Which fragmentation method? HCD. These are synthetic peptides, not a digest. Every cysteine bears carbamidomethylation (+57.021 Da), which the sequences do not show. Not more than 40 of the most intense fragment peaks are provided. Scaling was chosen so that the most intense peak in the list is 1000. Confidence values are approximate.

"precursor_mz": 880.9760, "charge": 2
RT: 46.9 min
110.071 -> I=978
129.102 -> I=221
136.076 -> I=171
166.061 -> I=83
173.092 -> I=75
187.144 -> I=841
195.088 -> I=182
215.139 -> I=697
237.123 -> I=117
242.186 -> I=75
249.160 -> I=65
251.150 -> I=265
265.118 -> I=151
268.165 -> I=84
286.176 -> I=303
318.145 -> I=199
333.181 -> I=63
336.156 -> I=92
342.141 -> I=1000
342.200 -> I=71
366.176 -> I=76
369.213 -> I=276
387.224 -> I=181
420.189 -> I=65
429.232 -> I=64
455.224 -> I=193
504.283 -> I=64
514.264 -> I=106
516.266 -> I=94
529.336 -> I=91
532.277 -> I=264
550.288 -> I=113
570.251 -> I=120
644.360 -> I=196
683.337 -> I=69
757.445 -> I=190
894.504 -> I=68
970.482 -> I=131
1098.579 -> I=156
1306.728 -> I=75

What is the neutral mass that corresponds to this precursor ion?
1759.937 Da, found by subtracting 1.00728 from the m/z and multiplying the difference by 2.

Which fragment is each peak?
342.141  y3
455.224  y4
570.251  y5
683.337  y6
970.482  y9
1098.579  y10
215.139  b2
286.176  b3
387.224  b4
550.288  b5
1306.728  b12
268.165  b3-H2O
369.213  b4-H2O
532.277  b5-H2O
187.144  a2
173.092  int(AT)
195.088  int(HG)
237.123  int(TY-CO)
242.186  int(IK)
251.150  int(IH)
265.118  int(TY)
318.145  int(ATY-H2O)
336.156  int(ATY)
342.200  int(LLD)
366.176  int(DIH)
429.232  int(SLLD)
110.071  imm. H
136.076  imm. Y

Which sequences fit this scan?
TLATYIKSSLLDIHGE
ID confidence: very high

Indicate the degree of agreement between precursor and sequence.
Referenced to the computed m/z of 880.9751, the error is +1.0 ppm.

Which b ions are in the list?
b2, b3, b4, b5 and b12.

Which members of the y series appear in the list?
y3, y4, y5, y6, y9 and y10.

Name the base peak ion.
m/z 342.141 is identified as y3, representing the last 3 residues (HGE), charge 1+.